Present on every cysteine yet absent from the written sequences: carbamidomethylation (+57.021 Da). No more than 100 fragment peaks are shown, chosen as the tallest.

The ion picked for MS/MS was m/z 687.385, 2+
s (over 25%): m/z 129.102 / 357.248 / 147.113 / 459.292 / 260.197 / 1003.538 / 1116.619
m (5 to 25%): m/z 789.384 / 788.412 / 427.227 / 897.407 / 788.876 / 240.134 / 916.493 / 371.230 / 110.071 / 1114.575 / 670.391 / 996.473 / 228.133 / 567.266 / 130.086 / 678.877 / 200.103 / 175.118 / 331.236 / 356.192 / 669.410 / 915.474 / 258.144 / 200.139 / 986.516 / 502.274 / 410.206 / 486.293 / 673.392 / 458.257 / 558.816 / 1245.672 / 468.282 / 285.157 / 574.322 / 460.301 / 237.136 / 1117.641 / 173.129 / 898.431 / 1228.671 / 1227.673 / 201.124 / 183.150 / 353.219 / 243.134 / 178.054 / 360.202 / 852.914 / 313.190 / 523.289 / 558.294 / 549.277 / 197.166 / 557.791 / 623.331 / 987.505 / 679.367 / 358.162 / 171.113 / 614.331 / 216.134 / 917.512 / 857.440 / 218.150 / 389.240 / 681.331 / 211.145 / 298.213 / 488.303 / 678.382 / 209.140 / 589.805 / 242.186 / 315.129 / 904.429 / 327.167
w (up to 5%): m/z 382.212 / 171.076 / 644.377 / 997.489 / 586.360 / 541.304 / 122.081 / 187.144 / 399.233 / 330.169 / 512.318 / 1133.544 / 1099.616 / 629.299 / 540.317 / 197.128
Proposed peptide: KELSKDVDAQLK (99%)
Order not fixed by the main ion series: none
Peak assignments: y1-H2O (129.102); y1 (147.113); y4 (459.292); y2 (260.197); y9 (1003.538); y10 (1116.619); y7 (788.412); b2-H2O (240.134); y8 (916.493); b3 (371.230); b10 (1114.575); y1-NH3 (130.086); precursor-NH3++ (678.877); b8 (915.474); b2 (258.144); b9 (986.516); y9++ (502.274); y6 (673.392); b4 (458.257); y10++ (558.816); y11 (1245.672); y5 (574.322); b11 isotope (1228.671); b11 (1227.673); b3-H2O (353.219); b10++ isotope (558.294); b10-NH3++ (549.277); b10++ (557.791); y11++ (623.331); b11++ (614.331); precursor-H2O++ (678.382); y2-H2O (242.186); DAQ internal (315.129); b5 (586.360); y10-NH3 (1099.616)

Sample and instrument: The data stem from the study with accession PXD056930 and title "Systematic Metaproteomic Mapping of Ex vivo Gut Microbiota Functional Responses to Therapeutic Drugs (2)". Experimental condition: organism: human gut metagenome; material: feces (ex vivo cultured gut microbiota). Enzyme used for proteolysis: trypsin. Tandem mass spectra were obtained on Orbitrap Exploris 480 by means of HCD fragmentation.